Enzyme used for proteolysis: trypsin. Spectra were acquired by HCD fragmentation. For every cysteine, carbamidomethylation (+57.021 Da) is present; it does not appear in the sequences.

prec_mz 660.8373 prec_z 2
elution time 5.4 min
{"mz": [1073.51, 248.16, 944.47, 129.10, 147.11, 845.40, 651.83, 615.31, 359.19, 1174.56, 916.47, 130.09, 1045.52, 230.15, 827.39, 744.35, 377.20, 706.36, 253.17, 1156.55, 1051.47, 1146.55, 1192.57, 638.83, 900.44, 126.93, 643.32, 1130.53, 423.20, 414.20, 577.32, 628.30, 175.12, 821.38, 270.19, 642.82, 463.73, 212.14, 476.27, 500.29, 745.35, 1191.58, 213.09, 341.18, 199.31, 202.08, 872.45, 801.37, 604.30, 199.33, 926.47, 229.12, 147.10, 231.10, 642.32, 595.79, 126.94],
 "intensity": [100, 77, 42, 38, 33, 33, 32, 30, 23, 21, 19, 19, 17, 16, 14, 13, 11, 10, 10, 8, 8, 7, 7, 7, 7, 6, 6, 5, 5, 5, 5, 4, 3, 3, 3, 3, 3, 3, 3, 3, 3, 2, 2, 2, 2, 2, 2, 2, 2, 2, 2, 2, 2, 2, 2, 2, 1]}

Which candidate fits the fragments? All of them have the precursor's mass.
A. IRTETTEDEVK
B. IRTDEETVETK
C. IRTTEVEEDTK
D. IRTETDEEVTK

IRTDEETVETK, option B. Count of matched b and y ions: 7 for A, 16 for B, 7 for C and 12 for D.

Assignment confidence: fairly high
Fragment annotation: 1073.51 is b9; 248.16 is y2; 944.47 is b8; 129.10 is y1-H2O; 147.11 is y1; 845.40 is b7; 651.83 is prec-H2O^2; 615.31 is b5; 359.19 is y3-H2O; 1174.56 is b10; 916.47 is a8; 130.09 is y1-NH3; 1045.52 is a9; 230.15 is y2-H2O; 827.39 is b7-H2O; 744.35 is b6; 377.20 is y3; 706.36 is y6; 253.17 is b2-NH3; 1156.55 is b10-H2O; 1051.47 is y9; 423.20 is b7^2; 414.20 is b7-H2O^2; 577.32 is y5; 270.19 is b2; 463.73 is b8-H2O^2; 476.27 is y4; 213.09 is ET-H2O internal; 604.30 is y10^2; 229.12 is VE internal; 231.10 is ET internal